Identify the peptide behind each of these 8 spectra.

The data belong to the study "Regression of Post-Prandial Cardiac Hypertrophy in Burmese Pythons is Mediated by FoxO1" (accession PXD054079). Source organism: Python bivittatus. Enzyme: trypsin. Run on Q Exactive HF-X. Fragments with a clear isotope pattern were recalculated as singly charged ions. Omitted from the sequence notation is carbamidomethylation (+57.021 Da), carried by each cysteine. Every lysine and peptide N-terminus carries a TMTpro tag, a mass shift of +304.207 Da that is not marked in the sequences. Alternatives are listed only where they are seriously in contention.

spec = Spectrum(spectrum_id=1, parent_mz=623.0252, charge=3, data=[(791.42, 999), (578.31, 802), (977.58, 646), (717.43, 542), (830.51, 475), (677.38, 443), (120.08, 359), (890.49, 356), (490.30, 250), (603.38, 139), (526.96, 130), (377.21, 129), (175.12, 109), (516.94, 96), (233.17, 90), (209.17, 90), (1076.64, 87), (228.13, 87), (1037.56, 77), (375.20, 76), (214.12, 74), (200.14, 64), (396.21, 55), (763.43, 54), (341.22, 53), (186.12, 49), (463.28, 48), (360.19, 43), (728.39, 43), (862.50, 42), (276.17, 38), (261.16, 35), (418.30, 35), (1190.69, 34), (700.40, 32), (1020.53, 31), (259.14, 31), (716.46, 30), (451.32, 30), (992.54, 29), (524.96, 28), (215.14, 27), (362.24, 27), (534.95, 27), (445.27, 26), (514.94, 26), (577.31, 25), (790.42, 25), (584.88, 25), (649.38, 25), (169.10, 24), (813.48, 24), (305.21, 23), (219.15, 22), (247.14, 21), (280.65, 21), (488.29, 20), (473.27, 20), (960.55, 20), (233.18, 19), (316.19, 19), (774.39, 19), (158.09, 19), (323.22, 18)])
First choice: GTDVNVFINILTTR
Est. probability: 99%
Modifications: only the fixed ones
Identified fragments:
m/z 120.08: imm(F)
m/z 158.09: y1-17
m/z 175.12: y1
m/z 186.12: int VN-28
m/z 200.14: int IN-28
m/z 214.12: int VN
m/z 215.14: int LT
m/z 219.15: int VF-28
m/z 228.13: int IN
m/z 233.17: int FI-28
m/z 247.14: int VF
m/z 259.14: y2-17
m/z 261.16: int FI
m/z 276.17: y2
m/z 305.21: cleaved tag
m/z 341.22: int INI
m/z 360.19: y3-17
m/z 362.24: b1
m/z 375.20: int FIN
m/z 377.21: y3
m/z 445.27: b2-18
m/z 463.28: b2
m/z 473.27: y4-17
m/z 488.29: int FINI
m/z 490.30: y4
m/z 578.31: b3
m/z 603.38: y5
m/z 649.38: a4
m/z 677.38: b4
m/z 700.40: y6-17
m/z 717.43: y6
m/z 763.43: a5
m/z 774.39: b5-17
m/z 791.42: b5
m/z 813.48: y7-17
m/z 830.51: y7
m/z 862.50: a6
m/z 890.49: b6
m/z 960.55: y8-17
m/z 977.58: y8
m/z 1020.53: b7-17
m/z 1037.56: b7
m/z 1076.64: y9
m/z 1190.69: y10

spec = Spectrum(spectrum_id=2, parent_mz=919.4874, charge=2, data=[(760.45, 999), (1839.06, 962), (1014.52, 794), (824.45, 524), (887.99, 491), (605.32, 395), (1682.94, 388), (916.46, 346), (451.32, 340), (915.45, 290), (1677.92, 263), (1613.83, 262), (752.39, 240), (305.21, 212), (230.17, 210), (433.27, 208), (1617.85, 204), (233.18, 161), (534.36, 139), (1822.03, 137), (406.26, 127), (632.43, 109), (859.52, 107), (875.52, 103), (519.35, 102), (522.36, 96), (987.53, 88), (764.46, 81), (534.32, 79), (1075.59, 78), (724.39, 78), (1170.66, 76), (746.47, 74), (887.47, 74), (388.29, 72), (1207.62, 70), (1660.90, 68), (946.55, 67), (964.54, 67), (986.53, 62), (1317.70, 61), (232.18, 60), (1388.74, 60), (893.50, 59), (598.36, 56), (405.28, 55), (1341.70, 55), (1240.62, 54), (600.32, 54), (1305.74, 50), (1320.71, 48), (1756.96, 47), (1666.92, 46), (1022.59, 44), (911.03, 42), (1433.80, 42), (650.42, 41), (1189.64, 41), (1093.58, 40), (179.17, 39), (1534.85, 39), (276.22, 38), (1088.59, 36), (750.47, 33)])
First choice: QGDFYVPEM(ox)K
Est. probability: 99%
Modifications: oxidation on M9
Identified fragments:
m/z 305.21: cleaved tag
m/z 405.28: a1
m/z 433.27: b1
m/z 451.32: y1
m/z 534.36: y2-64
m/z 598.36: y2
m/z 605.32: b3
m/z 724.39: a4
m/z 752.39: b4
m/z 760.45: y4-64
m/z 824.45: y4
m/z 859.52: y5-64
m/z 915.45: b5
m/z 986.53: a6
m/z 1014.52: b6
m/z 1022.59: y6-64
m/z 1240.62: b8
m/z 1341.70: y9-64

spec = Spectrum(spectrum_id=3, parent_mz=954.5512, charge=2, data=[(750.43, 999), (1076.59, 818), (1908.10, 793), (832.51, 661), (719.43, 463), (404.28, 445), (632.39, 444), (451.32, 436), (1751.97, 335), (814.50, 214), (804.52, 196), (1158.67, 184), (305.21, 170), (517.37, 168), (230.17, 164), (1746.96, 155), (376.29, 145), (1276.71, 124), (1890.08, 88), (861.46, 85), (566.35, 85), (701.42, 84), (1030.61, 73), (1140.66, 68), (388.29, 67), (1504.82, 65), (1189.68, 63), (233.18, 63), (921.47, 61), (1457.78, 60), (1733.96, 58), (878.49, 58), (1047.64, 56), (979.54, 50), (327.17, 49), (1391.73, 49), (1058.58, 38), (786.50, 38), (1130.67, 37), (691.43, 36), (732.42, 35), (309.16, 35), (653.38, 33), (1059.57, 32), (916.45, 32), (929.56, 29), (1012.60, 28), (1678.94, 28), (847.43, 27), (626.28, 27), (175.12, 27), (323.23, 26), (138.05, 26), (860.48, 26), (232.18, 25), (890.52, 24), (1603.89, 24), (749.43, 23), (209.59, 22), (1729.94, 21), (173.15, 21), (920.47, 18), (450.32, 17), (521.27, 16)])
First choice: VLDSLPTQPSDK
Est. probability: 99%
Modifications: only the fixed ones
Identified fragments:
m/z 305.21: cleaved tag
m/z 309.16: int PTQ-18
m/z 327.17: int PTQ
m/z 376.29: a1
m/z 404.28: b1
m/z 451.32: y1
m/z 517.37: b2
m/z 566.35: y2
m/z 626.28: int PTQPSD
m/z 632.39: b3
m/z 653.38: y3
m/z 691.43: a4
m/z 701.42: b4-18
m/z 719.43: b4
m/z 732.42: y4-18
m/z 750.43: y4
m/z 804.52: a5
m/z 814.50: b5-18
m/z 832.51: b5
m/z 860.48: y5-18
m/z 861.46: y5-17
m/z 878.49: y5
m/z 929.56: b6
m/z 979.54: y6
m/z 1012.60: b7-18
m/z 1030.61: b7
m/z 1058.58: y7-18
m/z 1059.57: y7-17
m/z 1076.59: y7
m/z 1130.67: a8
m/z 1140.66: b8-18
m/z 1158.67: b8
m/z 1189.68: y8
m/z 1276.71: y9
m/z 1391.73: y10
m/z 1457.78: b11
m/z 1504.82: y11
m/z 1908.10: precursor

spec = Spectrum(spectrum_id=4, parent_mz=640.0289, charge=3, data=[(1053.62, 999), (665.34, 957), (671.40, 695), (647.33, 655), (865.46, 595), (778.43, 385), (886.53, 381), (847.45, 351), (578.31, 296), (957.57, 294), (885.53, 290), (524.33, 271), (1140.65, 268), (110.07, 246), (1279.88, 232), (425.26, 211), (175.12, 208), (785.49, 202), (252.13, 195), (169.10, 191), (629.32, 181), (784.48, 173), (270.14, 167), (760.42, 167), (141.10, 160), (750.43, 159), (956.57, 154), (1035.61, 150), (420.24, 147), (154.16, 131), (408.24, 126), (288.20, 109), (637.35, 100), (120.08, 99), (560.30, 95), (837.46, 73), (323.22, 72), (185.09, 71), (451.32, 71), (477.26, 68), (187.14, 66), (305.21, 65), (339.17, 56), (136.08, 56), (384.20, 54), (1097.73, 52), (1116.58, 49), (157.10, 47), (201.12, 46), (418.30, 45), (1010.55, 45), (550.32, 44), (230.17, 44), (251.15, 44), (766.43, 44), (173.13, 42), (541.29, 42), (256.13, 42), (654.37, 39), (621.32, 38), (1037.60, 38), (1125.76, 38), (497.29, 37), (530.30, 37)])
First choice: DGTSLSPATLFVHIR
Est. probability: 99%
Modifications: only the fixed ones
Identified fragments:
m/z 110.07: imm(H)
m/z 120.08: imm(F)
m/z 141.10: int PA-28
m/z 157.10: int SP-28
m/z 169.10: int PA
m/z 173.13: int SL-28
m/z 175.12: y1
m/z 185.09: int SP
m/z 201.12: int SL
m/z 251.15: int HI
m/z 252.13: int PAT-18
m/z 256.13: int SPA
m/z 270.14: int PAT
m/z 288.20: y2
m/z 305.21: cleaved tag
m/z 384.20: int FVH
m/z 408.24: y3-17
m/z 420.24: b1
m/z 425.26: y3
m/z 477.26: b2
m/z 497.29: int LFVH
m/z 524.33: y4
m/z 530.30: int PATLF
m/z 550.32: a3
m/z 560.30: b3-18
m/z 578.31: b3
m/z 637.35: a4
m/z 647.33: b4-18
m/z 654.37: y5-17
m/z 665.34: b4
m/z 671.40: y5
m/z 750.43: a5
m/z 760.42: b5-18
m/z 778.43: b5
m/z 784.48: y6
m/z 837.46: a6
m/z 847.45: b6-18
m/z 865.46: b6
m/z 885.53: y7
m/z 956.57: y8
m/z 1035.61: y9-18
m/z 1053.62: y9
m/z 1116.58: b9-18
m/z 1140.65: y10

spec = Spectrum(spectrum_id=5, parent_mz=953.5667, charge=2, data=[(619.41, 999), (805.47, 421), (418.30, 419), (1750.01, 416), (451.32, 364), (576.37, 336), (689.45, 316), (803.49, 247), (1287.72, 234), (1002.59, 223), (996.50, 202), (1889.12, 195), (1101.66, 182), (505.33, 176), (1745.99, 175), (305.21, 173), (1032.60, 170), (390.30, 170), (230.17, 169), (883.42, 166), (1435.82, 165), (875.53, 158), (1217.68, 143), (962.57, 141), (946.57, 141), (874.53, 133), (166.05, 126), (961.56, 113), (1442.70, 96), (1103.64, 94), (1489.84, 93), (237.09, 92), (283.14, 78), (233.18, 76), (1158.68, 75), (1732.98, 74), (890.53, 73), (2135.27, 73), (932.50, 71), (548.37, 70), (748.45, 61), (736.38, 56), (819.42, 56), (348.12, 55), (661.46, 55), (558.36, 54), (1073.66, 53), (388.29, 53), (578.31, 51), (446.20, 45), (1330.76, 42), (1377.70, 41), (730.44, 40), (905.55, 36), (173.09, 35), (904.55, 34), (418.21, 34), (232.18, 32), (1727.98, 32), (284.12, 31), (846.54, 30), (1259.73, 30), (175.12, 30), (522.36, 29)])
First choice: ISAINAAGVGEPAK
Est. probability: 99%
Modifications: only the fixed ones
Identified fragments:
m/z 284.12: int GEP
m/z 305.21: cleaved tag
m/z 390.30: a1
m/z 418.30: b1
m/z 451.32: y1
m/z 505.33: b2
m/z 522.36: y2
m/z 548.37: a3
m/z 558.36: b3-18
m/z 576.37: b3
m/z 619.41: y3
m/z 661.46: a4
m/z 689.45: b4
m/z 730.44: y4-18
m/z 748.45: y4
m/z 803.49: b5
m/z 805.47: y5
m/z 846.54: a6
m/z 874.53: b6
m/z 904.55: y6
m/z 905.55: y6 M+1
m/z 961.56: y7
m/z 1002.59: b8
m/z 1032.60: y8
m/z 1073.66: a9
m/z 1101.66: b9
m/z 1103.64: y9
m/z 1158.68: b10
m/z 1217.68: y10
m/z 1259.73: a11
m/z 1287.72: b11
m/z 1330.76: y11

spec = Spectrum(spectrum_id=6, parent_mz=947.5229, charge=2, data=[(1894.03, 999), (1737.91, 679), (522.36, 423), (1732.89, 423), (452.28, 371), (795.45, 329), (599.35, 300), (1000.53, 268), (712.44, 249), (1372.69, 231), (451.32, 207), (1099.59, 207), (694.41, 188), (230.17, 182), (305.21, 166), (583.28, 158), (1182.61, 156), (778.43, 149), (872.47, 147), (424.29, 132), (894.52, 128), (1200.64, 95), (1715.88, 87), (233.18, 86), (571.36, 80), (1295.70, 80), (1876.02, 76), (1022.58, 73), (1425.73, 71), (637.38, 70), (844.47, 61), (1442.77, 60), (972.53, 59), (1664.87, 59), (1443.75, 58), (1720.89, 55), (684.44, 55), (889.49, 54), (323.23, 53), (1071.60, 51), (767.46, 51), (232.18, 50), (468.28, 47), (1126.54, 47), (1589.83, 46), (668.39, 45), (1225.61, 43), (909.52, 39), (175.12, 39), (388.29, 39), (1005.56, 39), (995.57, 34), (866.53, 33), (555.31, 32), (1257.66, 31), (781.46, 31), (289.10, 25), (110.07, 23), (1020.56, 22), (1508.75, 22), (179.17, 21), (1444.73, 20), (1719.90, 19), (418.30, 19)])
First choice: FFLCQVTGDAK
Est. probability: 99%
Modifications: only the fixed ones
Identified fragments:
m/z 289.10: int CQ
m/z 305.21: cleaved tag
m/z 424.29: a1
m/z 451.32: y1
m/z 452.28: b1
m/z 522.36: y2
m/z 571.36: a2
m/z 599.35: b2
m/z 637.38: y3
m/z 684.44: a3
m/z 694.41: y4
m/z 712.44: b3
m/z 778.43: y5-17
m/z 795.45: y5
m/z 844.47: a4
m/z 872.47: b4
m/z 894.52: y6
m/z 972.53: a5
m/z 1000.53: b5
m/z 1005.56: y7-17
m/z 1022.58: y7
m/z 1071.60: a6
m/z 1099.59: b6
m/z 1182.61: y8
m/z 1200.64: b7
m/z 1257.66: b8
m/z 1295.70: y9
m/z 1372.69: b9
m/z 1425.73: b10-18
m/z 1442.77: y10
m/z 1894.03: precursor

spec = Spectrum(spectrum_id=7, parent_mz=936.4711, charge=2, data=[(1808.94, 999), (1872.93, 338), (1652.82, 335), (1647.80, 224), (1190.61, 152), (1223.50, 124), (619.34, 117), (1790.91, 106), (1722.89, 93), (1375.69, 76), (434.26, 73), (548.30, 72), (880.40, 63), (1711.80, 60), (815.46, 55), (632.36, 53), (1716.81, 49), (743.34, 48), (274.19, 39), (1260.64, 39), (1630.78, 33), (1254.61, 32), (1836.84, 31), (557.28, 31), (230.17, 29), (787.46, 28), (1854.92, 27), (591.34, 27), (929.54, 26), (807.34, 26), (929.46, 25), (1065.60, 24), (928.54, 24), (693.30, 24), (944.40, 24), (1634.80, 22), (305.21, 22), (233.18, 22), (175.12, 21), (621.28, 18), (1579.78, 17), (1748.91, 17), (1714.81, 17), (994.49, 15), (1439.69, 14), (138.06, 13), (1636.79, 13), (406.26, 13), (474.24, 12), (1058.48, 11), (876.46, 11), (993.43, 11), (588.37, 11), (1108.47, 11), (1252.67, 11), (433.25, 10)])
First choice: ENAPVIHGEM(ox)QGGGR
Est. probability: 90%
Modifications: oxidation on M10
Identified fragments:
m/z 175.12: y1
m/z 305.21: cleaved tag
m/z 406.26: a1
m/z 434.26: b1
m/z 474.24: y5
m/z 548.30: b2
m/z 557.28: y6-64
m/z 591.34: a3
m/z 619.34: b3
m/z 621.28: y6
m/z 743.34: y8-64
m/z 787.46: a5
m/z 807.34: y8
m/z 815.46: b5
m/z 880.40: y9-64
m/z 928.54: b6
m/z 929.54: b6 M+1
m/z 944.40: y9
m/z 1065.60: b7
m/z 1260.64: y13-64

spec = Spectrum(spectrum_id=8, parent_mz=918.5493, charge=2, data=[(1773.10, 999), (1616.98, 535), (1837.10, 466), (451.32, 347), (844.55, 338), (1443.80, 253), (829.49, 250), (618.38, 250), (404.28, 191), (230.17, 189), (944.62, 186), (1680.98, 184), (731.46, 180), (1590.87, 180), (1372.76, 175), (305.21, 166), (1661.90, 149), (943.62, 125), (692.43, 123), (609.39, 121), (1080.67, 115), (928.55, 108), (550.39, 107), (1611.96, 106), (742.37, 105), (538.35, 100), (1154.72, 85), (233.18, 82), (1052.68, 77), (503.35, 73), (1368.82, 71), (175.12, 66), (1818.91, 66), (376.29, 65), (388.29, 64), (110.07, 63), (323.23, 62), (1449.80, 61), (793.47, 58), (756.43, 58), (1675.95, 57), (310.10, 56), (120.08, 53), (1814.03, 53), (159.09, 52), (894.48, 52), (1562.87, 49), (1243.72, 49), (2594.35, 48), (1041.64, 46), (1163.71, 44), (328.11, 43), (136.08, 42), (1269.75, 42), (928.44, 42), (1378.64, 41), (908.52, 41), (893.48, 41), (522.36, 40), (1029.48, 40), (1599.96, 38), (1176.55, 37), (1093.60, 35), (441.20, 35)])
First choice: VVDLLVHM(ox)ASK
Est. probability: 99%
Modifications: oxidation on M8
Identified fragments:
m/z 110.07: imm(H)
m/z 305.21: cleaved tag
m/z 376.29: a1
m/z 404.28: b1
m/z 451.32: y1
m/z 503.35: b2
m/z 538.35: y2
m/z 609.39: y3
m/z 618.38: b3
m/z 692.43: y4-64
m/z 731.46: b4
m/z 756.43: y4
m/z 829.49: y5-64
m/z 844.55: b5
m/z 893.48: y5
m/z 928.55: y6-64
m/z 943.62: b6
m/z 1041.64: y7-64
m/z 1052.68: a7
m/z 1080.67: b7
m/z 1154.72: y8-64
m/z 1163.71: b8-64
m/z 1269.75: y9-64
m/z 1368.82: y10-64